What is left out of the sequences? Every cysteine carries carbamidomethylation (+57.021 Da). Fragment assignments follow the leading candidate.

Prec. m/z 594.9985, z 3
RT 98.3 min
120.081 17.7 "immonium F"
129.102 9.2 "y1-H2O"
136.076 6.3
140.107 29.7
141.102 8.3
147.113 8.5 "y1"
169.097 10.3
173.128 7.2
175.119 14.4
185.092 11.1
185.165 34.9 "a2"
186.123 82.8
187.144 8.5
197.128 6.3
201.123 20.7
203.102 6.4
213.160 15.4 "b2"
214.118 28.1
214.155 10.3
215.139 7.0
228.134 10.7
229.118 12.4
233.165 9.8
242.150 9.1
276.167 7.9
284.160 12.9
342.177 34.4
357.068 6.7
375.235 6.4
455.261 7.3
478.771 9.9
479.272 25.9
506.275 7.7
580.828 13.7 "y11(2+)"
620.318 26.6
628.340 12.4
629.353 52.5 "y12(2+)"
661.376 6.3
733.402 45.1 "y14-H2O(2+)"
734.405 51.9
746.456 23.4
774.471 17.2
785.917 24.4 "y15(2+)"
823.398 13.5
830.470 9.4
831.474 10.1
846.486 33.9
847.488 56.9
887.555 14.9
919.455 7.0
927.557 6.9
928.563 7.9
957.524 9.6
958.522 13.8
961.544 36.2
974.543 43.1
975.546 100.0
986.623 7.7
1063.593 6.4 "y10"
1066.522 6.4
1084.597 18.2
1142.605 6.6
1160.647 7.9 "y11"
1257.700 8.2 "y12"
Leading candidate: LVSPEPPPKGFLVMGSK
Confidence: good, 90%
Calculated monoisotopic mass: 1781.9750 Da; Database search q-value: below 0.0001; Species: Homo sapiens; Order taken from the database: L1-V2, S3-E5, P8-S16
Likely interfering peptide: NVQILNMVTR, charge 2, m/z 594.33; its peaks: y1 175.119, b2 214.118, y2 276.167, b3 342.177, y3 375.235, b4 455.261, y4 506.275, y5 620.318, y7 846.486, y8 974.543

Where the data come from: Organisms in this study: Escherichia coli and Homo sapiens. Conditions of this sample: strain: A549; material: cells; treatment: 4% formaldehyde fixation; dose: 1 mM labeling reagent; time: 30 min labeling; medium: Ham's F-12K with 10% FBS. Peptides were produced with trypsin as the protease. Acquisition details: instrument Orbitrap Eclipse, fragmentation HCD.